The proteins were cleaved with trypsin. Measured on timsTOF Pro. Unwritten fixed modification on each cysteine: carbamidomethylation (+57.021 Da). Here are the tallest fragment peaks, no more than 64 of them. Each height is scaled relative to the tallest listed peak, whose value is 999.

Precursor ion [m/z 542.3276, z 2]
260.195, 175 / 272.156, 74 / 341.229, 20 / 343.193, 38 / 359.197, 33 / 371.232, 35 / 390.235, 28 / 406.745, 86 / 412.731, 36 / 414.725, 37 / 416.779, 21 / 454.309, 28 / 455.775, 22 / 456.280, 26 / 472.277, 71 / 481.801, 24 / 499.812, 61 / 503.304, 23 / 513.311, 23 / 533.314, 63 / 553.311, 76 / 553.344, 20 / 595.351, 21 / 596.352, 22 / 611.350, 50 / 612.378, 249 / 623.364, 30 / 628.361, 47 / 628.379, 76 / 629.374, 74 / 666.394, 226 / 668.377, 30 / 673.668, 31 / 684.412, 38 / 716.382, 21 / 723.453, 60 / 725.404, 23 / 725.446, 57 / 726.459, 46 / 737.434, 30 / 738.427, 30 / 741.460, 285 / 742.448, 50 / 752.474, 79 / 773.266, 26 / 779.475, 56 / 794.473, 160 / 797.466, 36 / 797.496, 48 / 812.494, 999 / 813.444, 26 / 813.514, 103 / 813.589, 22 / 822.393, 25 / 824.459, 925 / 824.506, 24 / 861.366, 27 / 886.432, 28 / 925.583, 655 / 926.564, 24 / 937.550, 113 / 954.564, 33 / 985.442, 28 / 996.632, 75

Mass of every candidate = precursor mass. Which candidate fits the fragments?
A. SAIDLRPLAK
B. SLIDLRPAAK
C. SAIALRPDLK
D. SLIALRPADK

SAIALRPDLK, option C. In terms of matched b and y ions, the counts are 5 for A, 2 for B, 15 for C and 2 for D.

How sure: 0.99
Assigned peaks: y7 at 812.49, b8 at 824.46, y8 at 925.58, y6 at 741.46, b6 at 612.38, y2 at 260.20, y7-H2O at 794.47, b9 at 937.55, y5 at 628.38, y9 at 996.63, b3 at 272.16, y4 at 472.28, p-H2O(2+) at 533.31, y6-H2O at 723.45, y5-NH3 at 611.35, b4 at 343.19, b8(2+) at 412.73, y6(2+) at 371.23, int(IALR) at 454.31, b5 at 456.28, b6-NH3 at 595.35, int(ALR) at 341.23